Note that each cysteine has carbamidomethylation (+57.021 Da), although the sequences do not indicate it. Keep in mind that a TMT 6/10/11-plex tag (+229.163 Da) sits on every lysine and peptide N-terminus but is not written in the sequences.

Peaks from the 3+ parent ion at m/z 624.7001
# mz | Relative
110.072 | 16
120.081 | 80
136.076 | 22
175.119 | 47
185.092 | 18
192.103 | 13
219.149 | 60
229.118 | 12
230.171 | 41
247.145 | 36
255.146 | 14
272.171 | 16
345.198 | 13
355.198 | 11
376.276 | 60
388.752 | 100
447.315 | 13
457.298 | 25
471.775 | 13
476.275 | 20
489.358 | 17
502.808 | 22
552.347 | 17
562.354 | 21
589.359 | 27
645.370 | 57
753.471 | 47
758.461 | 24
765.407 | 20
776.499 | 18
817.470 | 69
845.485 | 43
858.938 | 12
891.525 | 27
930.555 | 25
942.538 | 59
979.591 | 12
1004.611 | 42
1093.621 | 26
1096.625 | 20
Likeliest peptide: M(ox)VLLDLPSIGSQVVR [confident]
PTMs: oxidation on M1
Elemental formula: C80[13C]4H147N20[15N]O24S
Monoisotopic mass: 1871.0753 Da
Bond coverage: 7 of 14
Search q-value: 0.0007
Peak labels: y1 175.119; y6 645.370; y8 845.485; y9 942.538; y9(2+) 471.775; b2 476.275; b3 589.359; b5 817.470; b6 930.555; b5-CH4SO 753.471; b8-H2O 1096.625; PSIG internal 355.198; cleaved tag 230.171

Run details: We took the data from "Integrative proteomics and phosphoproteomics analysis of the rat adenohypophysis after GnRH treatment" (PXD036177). The sample originates from Rattus norvegicus. Experimental condition: material: adenohypophysis; multiplexed conditions: negative control and GnRH (gonadorelin) treated. Digestion of the proteins employed trypsin. Peptides were fragmented with HCD and the spectra were recorded on Q Exactive HF.